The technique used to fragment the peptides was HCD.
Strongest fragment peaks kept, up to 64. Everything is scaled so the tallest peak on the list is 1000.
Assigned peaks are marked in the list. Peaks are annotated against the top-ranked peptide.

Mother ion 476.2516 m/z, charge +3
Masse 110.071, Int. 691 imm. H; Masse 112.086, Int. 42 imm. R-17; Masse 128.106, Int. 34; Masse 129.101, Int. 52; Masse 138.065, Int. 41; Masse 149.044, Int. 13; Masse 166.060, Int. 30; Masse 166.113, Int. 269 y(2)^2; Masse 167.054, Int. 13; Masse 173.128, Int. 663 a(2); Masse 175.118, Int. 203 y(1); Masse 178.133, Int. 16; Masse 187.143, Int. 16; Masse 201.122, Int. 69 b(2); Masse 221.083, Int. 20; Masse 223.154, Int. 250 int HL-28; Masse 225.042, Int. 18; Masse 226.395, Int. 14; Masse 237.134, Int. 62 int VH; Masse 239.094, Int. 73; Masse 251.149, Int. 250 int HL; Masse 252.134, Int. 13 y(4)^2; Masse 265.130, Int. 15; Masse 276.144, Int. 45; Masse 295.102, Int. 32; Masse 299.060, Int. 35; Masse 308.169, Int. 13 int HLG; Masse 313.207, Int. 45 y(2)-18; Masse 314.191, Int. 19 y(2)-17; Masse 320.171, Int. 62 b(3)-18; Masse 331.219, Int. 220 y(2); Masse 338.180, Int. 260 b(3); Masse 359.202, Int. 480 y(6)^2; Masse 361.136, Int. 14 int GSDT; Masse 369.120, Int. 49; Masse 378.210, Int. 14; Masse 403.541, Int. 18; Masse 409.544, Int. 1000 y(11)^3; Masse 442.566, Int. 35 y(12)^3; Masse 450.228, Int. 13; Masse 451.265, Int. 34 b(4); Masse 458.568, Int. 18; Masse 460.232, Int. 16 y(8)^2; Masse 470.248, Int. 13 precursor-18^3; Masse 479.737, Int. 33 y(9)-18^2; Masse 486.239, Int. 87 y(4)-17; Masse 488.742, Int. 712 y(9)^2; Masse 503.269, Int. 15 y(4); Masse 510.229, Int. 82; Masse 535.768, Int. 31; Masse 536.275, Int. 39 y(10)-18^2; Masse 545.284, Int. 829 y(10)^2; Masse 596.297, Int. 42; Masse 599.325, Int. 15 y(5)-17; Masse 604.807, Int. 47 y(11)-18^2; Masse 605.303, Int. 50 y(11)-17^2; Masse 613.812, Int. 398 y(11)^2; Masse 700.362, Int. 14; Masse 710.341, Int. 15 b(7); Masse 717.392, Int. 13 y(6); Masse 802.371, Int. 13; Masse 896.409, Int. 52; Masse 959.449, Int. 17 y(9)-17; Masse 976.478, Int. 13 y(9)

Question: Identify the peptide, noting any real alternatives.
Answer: TVHLGSDTLGDRR
Chance of being right: 0.99